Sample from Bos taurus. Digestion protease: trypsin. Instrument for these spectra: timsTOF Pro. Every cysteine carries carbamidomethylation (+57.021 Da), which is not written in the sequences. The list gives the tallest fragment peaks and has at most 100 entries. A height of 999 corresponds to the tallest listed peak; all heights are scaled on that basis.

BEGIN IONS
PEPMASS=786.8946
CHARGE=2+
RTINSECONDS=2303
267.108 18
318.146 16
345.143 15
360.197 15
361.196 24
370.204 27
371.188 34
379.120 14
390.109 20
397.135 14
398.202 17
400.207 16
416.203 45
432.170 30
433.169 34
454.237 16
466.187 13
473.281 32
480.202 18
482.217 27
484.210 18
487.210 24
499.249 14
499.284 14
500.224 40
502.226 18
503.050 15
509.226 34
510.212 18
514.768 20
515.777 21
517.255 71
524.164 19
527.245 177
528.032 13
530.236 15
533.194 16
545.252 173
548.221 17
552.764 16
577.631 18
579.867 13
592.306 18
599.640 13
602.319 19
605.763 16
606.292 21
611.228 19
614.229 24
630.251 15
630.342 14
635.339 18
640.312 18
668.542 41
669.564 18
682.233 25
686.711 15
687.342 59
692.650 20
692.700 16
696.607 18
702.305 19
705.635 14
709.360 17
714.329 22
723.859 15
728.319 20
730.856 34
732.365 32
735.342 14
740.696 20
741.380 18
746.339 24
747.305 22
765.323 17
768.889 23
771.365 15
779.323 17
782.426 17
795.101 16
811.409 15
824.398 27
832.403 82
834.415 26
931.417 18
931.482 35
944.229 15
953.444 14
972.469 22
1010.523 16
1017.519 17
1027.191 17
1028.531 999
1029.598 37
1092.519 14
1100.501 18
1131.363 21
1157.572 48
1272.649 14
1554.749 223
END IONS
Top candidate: LSNTEPVTEELGQR
Reliability: 99%
PTMs: none | Precursor mass error: -2.8 ppm | Species: Bos taurus | Order not fixed by the main ion series: L1-T4, T8-E9, G12-R14
Explained peaks: y(3) at 360.20 | b(4)-H2O at 398.20 | int. SNTE at 432.17 | y(4) at 473.28 | y(9)^2 at 514.77 | a(5) at 517.26 | b(5)-H2O at 527.25 | b(5) at 545.25 | y(5) at 602.32 | y(6)-NH3 at 714.33 | b(7) at 741.38 | y(7) at 832.40 | y(8) at 931.48 | b(9)-H2O at 953.44 | y(9)-H2O at 1010.52 | y(9) at 1028.53 | b(10) at 1100.50 | y(10) at 1157.57